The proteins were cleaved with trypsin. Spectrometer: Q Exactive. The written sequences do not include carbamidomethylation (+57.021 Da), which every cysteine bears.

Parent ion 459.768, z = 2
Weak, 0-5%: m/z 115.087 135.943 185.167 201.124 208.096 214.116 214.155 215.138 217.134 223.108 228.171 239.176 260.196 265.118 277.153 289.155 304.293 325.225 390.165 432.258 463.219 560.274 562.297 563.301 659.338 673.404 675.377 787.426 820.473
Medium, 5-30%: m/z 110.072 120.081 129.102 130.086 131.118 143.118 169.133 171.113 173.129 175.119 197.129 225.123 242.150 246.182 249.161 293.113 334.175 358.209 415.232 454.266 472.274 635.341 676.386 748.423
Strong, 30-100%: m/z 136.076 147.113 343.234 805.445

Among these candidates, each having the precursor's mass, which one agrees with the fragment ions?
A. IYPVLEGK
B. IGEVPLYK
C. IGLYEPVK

IGLYEPVK, option C. Series b and y, matched ions: 3 for A, 4 for B and 8 for C.

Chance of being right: 0.99
Labelled peaks: 343.234 y3 | 805.445 y7 | 147.113 y1 | 136.076 immonium Y | 171.113 b2 | 143.118 a2 | 129.102 y1-H2O | 169.133 internal-PV-CO | 635.341 y5 | 454.266 y4-H2O | 197.129 internal-PV | 130.086 y1-NH3 | 748.423 y6 | 293.113 internal-YE | 249.161 internal-LY-CO | 334.175 internal-GLY | 472.274 y4 | 246.182 y2 | 325.225 y3-H2O | 390.165 internal-YEP | 265.118 internal-YE-CO | 463.219 internal-GLYE | 277.153 internal-LY | 228.171 y2-H2O
Likely interfering peptide: IQIFGPNK (2+, m/z 458.77): 242.150 b2 | 358.209 y3 | 415.232 y4 | 562.297 y5 | 675.377 y6